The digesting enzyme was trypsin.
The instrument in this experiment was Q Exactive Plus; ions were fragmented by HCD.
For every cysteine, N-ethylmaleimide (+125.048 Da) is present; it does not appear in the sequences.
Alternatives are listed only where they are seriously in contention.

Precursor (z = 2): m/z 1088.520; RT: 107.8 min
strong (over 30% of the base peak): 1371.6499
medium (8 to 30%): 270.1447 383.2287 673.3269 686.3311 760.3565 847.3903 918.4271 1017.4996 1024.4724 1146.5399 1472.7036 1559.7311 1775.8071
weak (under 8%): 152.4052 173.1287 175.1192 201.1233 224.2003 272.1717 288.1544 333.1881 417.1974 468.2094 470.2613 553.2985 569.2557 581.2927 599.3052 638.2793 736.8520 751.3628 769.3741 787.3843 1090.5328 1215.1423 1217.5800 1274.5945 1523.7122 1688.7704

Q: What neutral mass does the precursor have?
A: First m/z − 1.00728, then × 2: 2175.025 Da.

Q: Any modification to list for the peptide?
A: No, none.

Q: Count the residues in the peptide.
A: The peptide is 22 residues long.

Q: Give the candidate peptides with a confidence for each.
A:
1) SLSISESTPGAEVASSPQDSAR 99%

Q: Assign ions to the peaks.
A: 175.1192 is y1 +R, 333.1881 is y3 +SA, 673.3269 is y6 +PQD, 760.3565 is y7 +S, 847.3903 is y8 +S, 918.4271 is y9 +A, 1017.4996 is y10 +V, 1146.5399 is y11 +E, 1217.5800 is y12 +A, 1274.5945 is y13 +G, 1371.6499 is y14 +P, 686.3311 is y14(2+), 1472.7036 is y15 +T, 736.8520 is y15(2+), 1559.7311 is y16 +S, 1688.7704 is y17 +E, 1775.8071 is y18 +S, 201.1233 is b2 +SL, 288.1544 is b3 +S, 270.1447 is b3-H2O, 383.2287 is b4-H2O, 470.2613 is b5-H2O, 599.3052 is b6-H2O, 787.3843 is b8-H2O, 173.1287 is a2, 417.1974 is internal SISE

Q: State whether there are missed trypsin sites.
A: It has none.